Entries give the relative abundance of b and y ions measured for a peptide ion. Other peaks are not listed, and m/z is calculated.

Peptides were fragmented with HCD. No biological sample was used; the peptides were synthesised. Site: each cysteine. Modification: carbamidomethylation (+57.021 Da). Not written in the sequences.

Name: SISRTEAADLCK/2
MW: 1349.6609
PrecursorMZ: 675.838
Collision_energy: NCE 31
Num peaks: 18
147.113 31 y1
201.123 8 b2
307.143 50 y2
420.228 30 y3
444.257 2 b4
466.228 8 b9++
522.770 2 b10++
535.254 6 y4
575.780 4 y10++
632.322 5 y11++
674.347 8 b6
677.329 6 y6
745.384 5 b7
816.421 10 b8
907.419 6 y8
931.448 100 b9
1044.532 40 b10
1204.563 20 b11

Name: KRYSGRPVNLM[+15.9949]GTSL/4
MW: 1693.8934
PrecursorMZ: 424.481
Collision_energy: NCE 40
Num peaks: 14
132.102 46 y1
219.134 21 y2
285.203 3 b2
353.533 9 b9+++
374.714 7 b6++
391.228 1 b10+++
423.241 4 b7++
472.775 6 b8++
529.796 100 b9++
535.299 1 b4
586.338 38 b10++
592.320 2 b5
659.856 4 b11++
688.367 3 b12++

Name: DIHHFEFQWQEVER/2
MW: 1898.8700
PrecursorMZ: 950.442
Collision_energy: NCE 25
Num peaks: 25
175.119 10 y1
304.162 3 y2
366.177 54 b3
403.230 6 y3
503.236 32 b4
532.273 5 y4
650.305 18 b5
660.331 6 y5
767.857 65 y11++
779.347 15 b6
836.387 100 y12++
846.410 15 y6
863.386 2 b13++
892.929 43 y13++
926.416 8 b7
974.469 12 y7
1054.474 6 b8
1121.537 22 y8
1240.553 3 b9
1250.580 34 y9
1397.648 68 y10
1497.655 4 b11
1534.707 54 y11
1596.723 3 b12
1725.766 5 b13

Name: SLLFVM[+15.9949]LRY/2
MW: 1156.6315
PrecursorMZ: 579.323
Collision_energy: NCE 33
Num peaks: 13
182.081 14 y1
201.123 84 b2
314.207 31 b3
338.182 6 y2
349.189 4 y5++
422.723 7 y6++
451.266 11 y3
461.276 4 b4
479.265 7 y7++
598.302 35 y4
697.370 86 y5
844.439 100 y6
957.523 56 y7

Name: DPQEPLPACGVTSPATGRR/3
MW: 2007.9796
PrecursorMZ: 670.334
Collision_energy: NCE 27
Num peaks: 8
213.087 3 b2
341.146 6 b3
470.188 15 b4
665.338 17 y13++
721.880 3 y14++
770.407 100 y15++
834.928 17 y16++
898.957 6 y17++

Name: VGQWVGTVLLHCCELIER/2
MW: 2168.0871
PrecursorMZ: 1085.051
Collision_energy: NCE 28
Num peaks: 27
175.119 18 y1
285.156 28 b3
304.162 10 y2
417.246 12 y3
471.235 43 b4
530.330 11 y4
570.303 40 b5
627.325 10 b6
728.373 15 b7
771.892 5 y12++
800.403 39 y13++
819.403 13 y6
827.441 20 b8
849.937 28 y14++
940.525 16 b9
942.977 45 y15++
979.434 50 y7
1007.006 17 y16++
1053.609 16 b10
1116.492 100 y8
1190.668 20 b11
1229.577 55 y9
1342.661 65 y10
1441.729 13 y11
1542.777 5 y12
1599.798 52 y13
1698.867 5 y14